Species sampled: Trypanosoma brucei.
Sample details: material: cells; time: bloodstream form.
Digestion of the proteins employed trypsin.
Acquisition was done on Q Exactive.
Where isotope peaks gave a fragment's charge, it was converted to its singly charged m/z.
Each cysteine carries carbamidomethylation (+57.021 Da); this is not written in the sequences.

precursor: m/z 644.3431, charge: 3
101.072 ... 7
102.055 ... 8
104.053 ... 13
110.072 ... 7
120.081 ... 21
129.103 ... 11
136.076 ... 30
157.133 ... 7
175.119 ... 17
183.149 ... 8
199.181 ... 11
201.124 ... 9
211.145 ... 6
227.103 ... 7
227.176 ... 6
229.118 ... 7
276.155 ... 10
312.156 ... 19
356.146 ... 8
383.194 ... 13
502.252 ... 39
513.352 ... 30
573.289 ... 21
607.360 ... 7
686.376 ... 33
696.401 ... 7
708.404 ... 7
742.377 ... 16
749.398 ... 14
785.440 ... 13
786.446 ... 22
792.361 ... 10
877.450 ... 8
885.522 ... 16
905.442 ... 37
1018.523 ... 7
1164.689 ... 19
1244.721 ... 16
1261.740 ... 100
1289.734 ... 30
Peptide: LPPEFSAYIQVIAPEEK
Estimated probability: 0.99
Error: -0.7 ppm; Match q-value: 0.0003; Protein match: LolA-like domain-containing protein (Tb09.v1.0650, Q38DP0); Organism: Trypanosoma brucei; Observed mass: 1930.007 Da; Order taken from the database: L1-P2, P3-A7, P14-E15, E16-K17
Ion assignments: 276.155 y2 | 502.252 y4 | 573.289 y5 | 686.376 y6 | 785.440 y7 | 211.145 b2 | 742.377 b7 | 905.442 b8 | 1018.523 b9 | 129.103 y1-H2O | 183.149 a2 | 877.450 a8 | 356.146 internal PEE | 101.072 immonium Q | 102.055 immonium E | 120.081 immonium F | 136.076 immonium Y